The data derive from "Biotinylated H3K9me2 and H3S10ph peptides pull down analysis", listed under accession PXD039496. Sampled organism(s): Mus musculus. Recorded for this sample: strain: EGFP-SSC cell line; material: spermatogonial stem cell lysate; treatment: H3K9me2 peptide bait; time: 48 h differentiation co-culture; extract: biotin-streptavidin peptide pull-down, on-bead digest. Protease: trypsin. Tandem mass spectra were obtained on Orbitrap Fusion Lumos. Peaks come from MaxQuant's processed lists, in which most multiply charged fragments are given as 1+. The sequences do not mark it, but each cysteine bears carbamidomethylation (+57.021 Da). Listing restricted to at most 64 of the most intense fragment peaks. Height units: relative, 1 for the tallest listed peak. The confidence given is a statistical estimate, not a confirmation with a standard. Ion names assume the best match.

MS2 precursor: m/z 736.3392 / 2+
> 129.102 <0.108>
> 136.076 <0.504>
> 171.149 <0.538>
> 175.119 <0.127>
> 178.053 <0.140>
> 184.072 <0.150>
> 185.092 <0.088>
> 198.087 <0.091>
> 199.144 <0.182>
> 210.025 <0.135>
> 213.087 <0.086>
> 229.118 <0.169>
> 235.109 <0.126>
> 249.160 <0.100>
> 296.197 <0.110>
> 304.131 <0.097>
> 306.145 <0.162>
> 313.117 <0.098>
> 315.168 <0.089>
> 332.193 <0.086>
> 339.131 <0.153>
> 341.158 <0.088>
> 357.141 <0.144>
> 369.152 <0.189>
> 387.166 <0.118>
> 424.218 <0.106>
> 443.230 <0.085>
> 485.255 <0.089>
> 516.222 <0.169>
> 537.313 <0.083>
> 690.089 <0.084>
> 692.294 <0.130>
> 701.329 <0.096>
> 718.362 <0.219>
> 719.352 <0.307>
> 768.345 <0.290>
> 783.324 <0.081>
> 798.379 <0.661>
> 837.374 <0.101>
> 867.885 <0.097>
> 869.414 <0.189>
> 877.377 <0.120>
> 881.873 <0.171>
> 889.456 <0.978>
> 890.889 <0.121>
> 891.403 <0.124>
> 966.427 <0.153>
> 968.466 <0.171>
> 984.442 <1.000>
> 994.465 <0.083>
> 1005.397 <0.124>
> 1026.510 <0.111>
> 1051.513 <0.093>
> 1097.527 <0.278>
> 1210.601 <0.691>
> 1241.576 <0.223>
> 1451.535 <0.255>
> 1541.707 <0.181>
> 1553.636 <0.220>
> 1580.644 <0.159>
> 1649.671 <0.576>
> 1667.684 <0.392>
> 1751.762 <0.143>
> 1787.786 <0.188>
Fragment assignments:
* 175.12 = y1
* 485.26 = y3
* 701.33 = y5
* 798.38 = y6
* 869.41 = y7
* 984.44 = y8
* 1097.53 = y9
* 1241.58 = y11
* 966.43 = y8-H2O
* 213.09 = b2-H2O
* 357.14 = b4-H2O
* 136.08 = Y immonium
Possible sequences: {"ETGSIS[Formyl]APSEYFR": "90%"}
Modifications: formylation on S6
Elemental formula: C64H94N16O24
Calculated mass: 1470.6627 Da
Cleavages seen: 8 of 12
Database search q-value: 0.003
Source protein: Scm polycomb group protein like 2 (Scml2, B1AVB3)
Protein's organism: Mus musculus
Measured neutral mass: 1470.664 Da